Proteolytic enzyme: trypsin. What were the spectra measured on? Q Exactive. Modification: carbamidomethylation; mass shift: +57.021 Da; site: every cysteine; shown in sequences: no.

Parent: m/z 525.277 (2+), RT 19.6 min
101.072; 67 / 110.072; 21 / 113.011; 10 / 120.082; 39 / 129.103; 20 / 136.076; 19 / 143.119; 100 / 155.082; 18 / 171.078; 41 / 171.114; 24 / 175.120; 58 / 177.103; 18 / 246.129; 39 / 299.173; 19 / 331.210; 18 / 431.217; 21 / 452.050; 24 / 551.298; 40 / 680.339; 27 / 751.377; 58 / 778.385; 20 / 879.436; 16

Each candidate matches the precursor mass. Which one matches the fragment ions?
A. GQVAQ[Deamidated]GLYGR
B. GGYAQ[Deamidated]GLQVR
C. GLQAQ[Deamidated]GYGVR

Answer: C

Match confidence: almost certain
Marked peaks:
y1: 175.120
y3: 331.210
y5: 551.298
y6: 680.339
y7: 751.377
y8: 879.436
b2: 171.114
b3: 299.173
a2: 143.119
imm Q: 101.072
imm Y: 136.076